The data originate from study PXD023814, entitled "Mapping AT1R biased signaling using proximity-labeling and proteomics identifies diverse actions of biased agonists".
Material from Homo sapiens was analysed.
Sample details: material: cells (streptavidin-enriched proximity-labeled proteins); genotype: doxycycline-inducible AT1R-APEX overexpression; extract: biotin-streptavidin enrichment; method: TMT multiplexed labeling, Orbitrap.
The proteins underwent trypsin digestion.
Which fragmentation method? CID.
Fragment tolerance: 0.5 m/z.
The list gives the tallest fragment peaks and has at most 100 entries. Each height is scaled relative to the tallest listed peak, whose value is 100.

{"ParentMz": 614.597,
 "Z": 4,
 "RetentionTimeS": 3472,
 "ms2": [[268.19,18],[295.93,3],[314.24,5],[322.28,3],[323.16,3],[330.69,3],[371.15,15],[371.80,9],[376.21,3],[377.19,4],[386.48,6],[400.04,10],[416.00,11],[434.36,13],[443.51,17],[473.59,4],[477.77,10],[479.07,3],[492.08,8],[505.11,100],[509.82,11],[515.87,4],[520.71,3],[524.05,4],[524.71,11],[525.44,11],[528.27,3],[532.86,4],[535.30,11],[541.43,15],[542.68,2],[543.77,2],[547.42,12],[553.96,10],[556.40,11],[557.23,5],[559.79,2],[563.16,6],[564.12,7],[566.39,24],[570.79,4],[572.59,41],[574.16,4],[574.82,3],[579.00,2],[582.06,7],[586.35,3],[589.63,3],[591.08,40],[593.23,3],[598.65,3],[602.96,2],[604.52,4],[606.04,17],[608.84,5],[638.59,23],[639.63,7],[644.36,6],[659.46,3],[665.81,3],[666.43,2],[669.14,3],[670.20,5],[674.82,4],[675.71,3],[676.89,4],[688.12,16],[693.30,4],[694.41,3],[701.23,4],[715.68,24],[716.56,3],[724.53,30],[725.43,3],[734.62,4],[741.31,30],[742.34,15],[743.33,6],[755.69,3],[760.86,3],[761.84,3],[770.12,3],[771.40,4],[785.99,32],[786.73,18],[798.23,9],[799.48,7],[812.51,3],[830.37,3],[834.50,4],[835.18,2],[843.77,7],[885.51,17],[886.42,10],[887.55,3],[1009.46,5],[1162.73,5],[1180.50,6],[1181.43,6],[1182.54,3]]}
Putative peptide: (+229.16)-ASPSPTDPVVPAVPIGPPPAGFR [almost certain]
Molecular formula: C111[13C]4H180N27[15N]O31 | Protein match: Pyruvate carboxylase, mitochondrial (PC, P11498) | Residues: 520-542 | Species: Homo sapiens | Stretches of unproven order: A1-S4, P5-D7, P8-V9, P11-V13, P14-I15, P19-G21, F22-R23
Marked peaks: 322.28 = y2, 400.04 = y8++, 443.51 = b7++, 505.11 = y10++, 541.43 = b9++, 547.42 = y5, 572.59 = b4, 591.08 = b10++, 638.59 = y13++, 644.36 = y6, 688.12 = y14++, 715.68 = b13-H2O++, 724.53 = b13++ or y7-NH3, 741.31 = y7, 742.34 = y7 iso1, 785.99 = y16++, 885.51 = b7, 886.42 = b7 iso1, 1162.73 = b10-H2O